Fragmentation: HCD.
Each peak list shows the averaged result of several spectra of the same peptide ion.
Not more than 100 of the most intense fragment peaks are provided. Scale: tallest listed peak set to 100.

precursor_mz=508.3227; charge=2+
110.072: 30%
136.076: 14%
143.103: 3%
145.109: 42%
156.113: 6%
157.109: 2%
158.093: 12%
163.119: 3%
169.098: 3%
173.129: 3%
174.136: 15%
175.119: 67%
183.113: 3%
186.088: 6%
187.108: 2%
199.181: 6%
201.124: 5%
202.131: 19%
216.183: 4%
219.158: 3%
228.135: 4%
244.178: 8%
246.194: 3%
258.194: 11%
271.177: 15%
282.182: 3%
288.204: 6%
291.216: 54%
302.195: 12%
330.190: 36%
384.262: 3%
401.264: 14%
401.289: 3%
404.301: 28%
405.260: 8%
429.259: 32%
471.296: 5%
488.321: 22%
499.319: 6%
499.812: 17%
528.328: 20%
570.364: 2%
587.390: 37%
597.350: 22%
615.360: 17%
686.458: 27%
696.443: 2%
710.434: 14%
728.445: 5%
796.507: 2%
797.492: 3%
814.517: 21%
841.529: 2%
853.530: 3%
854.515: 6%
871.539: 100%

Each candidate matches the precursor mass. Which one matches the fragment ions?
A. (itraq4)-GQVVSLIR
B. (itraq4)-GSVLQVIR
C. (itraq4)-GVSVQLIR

Candidate A, (itraq4)-GQVVSLIR. Compare the matched b and y ions: 14 for A, 6 for B and 8 for C.

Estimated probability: 99%
Fragment assignments: 175.119 (y(1)) | 145.109 (cleaved tag) | 587.390 (y(5)) | 330.190 (b(2)) | 429.259 (b(3)) | 686.458 (y(6)) | 597.350 (b(5)-18) | 488.321 (y(4)) | 814.517 (y(7)) | 528.328 (b(4)) | 202.131 (b(1)) | 615.360 (b(5)) | 499.812 (p-17(2+)) | 174.136 (a(1)) | 271.177 (y(2)-17) | 401.264 (a(3)) | 710.434 (b(6)-18) | 158.093 (y(1)-17) | 302.195 (a(2)) | 499.319 (p-18(2+)) | 288.204 (y(2)) | 728.445 (b(6)) | 201.124 (int. SL) | 471.296 (y(4)-17) | 228.135 (int. QV) | 384.262 (y(3)-17) | 173.129 (int. SL-28) | 401.289 (y(3)) | 797.492 (y(7)-17) | 183.113 (int. SL-18) | 169.098 (int. VS-18) | 841.529 (b(7)) | 157.109 (y(1)-18) | 187.108 (int. VS) | 796.507 (y(7)-18) | 570.364 (y(5)-17)